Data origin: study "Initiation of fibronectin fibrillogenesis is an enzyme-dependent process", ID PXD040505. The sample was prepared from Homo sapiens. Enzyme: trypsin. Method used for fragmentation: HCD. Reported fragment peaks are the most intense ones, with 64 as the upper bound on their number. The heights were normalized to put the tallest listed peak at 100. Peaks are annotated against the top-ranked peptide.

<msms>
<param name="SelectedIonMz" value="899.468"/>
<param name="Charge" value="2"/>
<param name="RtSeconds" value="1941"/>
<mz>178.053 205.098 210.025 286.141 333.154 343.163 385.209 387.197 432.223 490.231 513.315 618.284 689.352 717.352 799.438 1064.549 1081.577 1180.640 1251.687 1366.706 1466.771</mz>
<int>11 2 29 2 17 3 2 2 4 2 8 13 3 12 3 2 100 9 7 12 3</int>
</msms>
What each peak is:
- y_10, 1081.577
- b_3, 333.154
- b_6, 618.284
- b_7, 717.352
- y_13, 1366.706
- y_11, 1180.640
- y_4, 513.315
- y_12, 1251.687
- b_4, 432.223
- QVD internal, 343.163
- y_7, 799.438
- y_10-NH3, 1064.549
- VDA internal, 286.141
- FQVD internal, 490.231
- VDAV internal, 385.209
- b_2, 205.098
ID: GFQVDAVPANGQTPIQR
Estimated confidence: 99%
Elemental formula: C78H124N24O25
Theoretical neutral mass: 1796.9169 Da
Intensity explained: 80%
Cleavages seen: 8 of 16
Protein: Fibronectin (FN1, P02751)
Species: Homo sapiens
Measured neutral mass: 1796.921 Da
Peptide ends: one end was not made by the enzyme
Order taken from the database: G1-F2, P8-N10, G11-T13, P14-R17